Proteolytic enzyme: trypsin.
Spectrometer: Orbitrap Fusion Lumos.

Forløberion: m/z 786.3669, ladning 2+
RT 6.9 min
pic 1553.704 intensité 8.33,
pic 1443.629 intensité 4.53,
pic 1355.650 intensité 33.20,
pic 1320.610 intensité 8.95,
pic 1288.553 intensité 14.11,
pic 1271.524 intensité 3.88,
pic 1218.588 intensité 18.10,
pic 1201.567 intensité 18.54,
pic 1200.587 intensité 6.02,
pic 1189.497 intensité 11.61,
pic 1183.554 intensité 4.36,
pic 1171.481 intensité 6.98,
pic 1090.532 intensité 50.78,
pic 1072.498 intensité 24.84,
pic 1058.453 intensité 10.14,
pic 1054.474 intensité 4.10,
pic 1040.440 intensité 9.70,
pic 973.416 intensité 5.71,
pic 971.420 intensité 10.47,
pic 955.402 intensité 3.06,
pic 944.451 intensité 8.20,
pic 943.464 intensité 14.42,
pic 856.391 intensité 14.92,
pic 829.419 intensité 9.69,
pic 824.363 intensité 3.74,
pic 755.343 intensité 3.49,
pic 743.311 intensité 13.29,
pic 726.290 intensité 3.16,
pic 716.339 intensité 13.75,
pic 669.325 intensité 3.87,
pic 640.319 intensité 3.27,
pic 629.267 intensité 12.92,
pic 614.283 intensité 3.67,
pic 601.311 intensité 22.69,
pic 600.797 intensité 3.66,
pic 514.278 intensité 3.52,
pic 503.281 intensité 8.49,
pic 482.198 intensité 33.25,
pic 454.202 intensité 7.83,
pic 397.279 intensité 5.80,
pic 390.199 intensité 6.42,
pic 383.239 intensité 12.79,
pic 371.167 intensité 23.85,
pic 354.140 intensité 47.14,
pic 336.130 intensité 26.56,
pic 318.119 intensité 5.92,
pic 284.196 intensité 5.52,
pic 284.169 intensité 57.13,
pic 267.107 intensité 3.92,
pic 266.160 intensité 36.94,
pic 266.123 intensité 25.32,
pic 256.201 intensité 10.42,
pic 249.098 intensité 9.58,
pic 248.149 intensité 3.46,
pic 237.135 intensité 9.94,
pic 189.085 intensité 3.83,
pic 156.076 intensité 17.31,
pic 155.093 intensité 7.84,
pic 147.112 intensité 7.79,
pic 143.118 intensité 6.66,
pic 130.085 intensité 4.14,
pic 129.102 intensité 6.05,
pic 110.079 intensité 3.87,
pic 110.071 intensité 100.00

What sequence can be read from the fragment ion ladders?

The precursor's neutral mass is 1570.719 Da, given m/z 786.3669 and charge 2+.

y ladder, read from the C-terminal end, beginning with water plus a proton (19.018):
y1 147.112: +128.094 = K
y2 284.169: +137.057 = H
y3 383.239: +99.070 = V
y4 514.278: +131.039 = M
y5 601.311: +87.033 = S
y6 716.339: +115.028 = D
y7 829.419: +113.080 = L/I
y8 943.464: +114.045 = N
y9 1090.532: +147.068 = F
y10 1218.588: +128.056 = Q
y11 1355.650: +137.062 = H
Interval from the last y ion to the full peptide (MH+): 216.08 = possibly D + T, or E + S

From the N-terminus, the b series, with one proton (1.007) as its origin:
b(n) 354.140: +353.133 = a gap, left open
b(n) 482.198: +128.058 = Q
b(n) 629.267: +147.069 = F
b(n) 743.311: +114.044 = N
b(n) 856.391: +113.080 = L/I
b(n) 971.420: +115.029 = D
b(n) 1058.453: +87.033 = S
b(n) 1189.497: +131.044 = M
b(n) 1288.553: +99.056 = V
Going from the last b ion to the whole peptide (MH+ minus water): 265.16 = possibly H + K

Combined: {216.08}HQFNLDSMVHK. These steps give only the mass of each gap. Mass does not tell L from I, so L stands for either.

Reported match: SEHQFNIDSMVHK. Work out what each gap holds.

216.08: SE, 216.075 by calculation
The whole peptide comes to 1570.720 Da, against 1570.719 measured.

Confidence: 0.99
What each peak is:
immonium H: 110.071
y1-18: 129.102
y1-17: 130.085
y1: 147.112
a2: 189.085
VH internal: 237.135
EH-18 internal: 249.098
HQ internal: 266.123
y2-18: 266.160
EH internal: 267.107
y2: 284.169
b3-18: 336.130
b3: 354.140
y3: 383.239
a4: 454.202
b4: 482.198
y4: 514.278
y10-18^2: 600.797
y5: 601.311
b5: 629.267
y11-18^2: 669.325
y6: 716.339
b6: 743.311
y7: 829.419
b7: 856.391
y8: 943.464
b8: 971.420
b9-18: 1040.440
b9: 1058.453
y9: 1090.532
b10-18: 1171.481
b10: 1189.497
y10-18: 1200.587
y10-17: 1201.567
y10: 1218.588
b11-17: 1271.524
b11: 1288.553
y11: 1355.650